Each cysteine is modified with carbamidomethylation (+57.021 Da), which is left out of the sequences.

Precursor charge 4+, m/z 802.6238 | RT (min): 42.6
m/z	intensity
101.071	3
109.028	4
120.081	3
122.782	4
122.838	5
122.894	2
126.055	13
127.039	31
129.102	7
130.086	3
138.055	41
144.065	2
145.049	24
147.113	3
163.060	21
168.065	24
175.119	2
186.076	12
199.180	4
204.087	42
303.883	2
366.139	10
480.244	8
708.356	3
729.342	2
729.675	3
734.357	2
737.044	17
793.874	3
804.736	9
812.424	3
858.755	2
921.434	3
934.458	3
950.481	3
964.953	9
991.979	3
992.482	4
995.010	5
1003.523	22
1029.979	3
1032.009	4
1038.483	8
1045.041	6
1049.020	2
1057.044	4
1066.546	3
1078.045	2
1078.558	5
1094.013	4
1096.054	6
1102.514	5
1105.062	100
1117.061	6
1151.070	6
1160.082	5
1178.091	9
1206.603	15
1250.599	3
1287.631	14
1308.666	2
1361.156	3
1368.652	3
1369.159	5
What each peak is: [(120.08, "imm F"), (129.10, "y1-H2O"), (130.09, "y1-NH3"), (138.06, "oxonium HexNAc fragment"), (144.07, "oxonium HexNAc fragment"), (147.11, "y1"), (168.07, "oxonium HexNAc-2H2O"), (186.08, "oxonium HexNAc-H2O"), (199.18, "a2"), (204.09, "oxonium HexNAc"), (366.14, "oxonium HexHexNAc"), (480.24, "y4"), (708.36, "y6"), (737.04, "Y1^3"), (804.74, "Y2^3"), (858.76, "Y3^3"), (950.48, "y8"), (1003.52, "Y0^2"), (1105.06, "Y1^2"), (1178.09, "Y1+Fuc^2"), (1206.60, "Y2^2"), (1287.63, "Y3^2"), (1308.67, "y11"), (1368.65, "Y4^2"), (1369.16, "Y4^2+i")]
Proposed sequence: LIDNN(HexNAc2Hex4Fuc1)KTEKEILDAFDK picked at isotope +1 (probable, 90%)
Modified residues: an N-glycan of composition HexNAc2Hex4Fuc1 on N5
Share of listed intensity explained: 61%
Cleavages seen: 5 of 16
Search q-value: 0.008
Protein's organism: Homo sapiens
Precursor neutral mass: 3206.466 Da (M+1 peak)
Residues whose order the peaks leave open: L1-K6, T7-K9, E10-I11, L12-D13, A14-D16

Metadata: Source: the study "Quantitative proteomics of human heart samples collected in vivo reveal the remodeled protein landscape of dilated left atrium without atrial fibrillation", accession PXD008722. The analysed material came from Homo sapiens. The sample: material: right atrium biopsy; clinical group: mitral valve regurgitation; fraction: 8. Proteolytic enzyme: trypsin. Instrument: Q Exactive (fragmentation by HCD).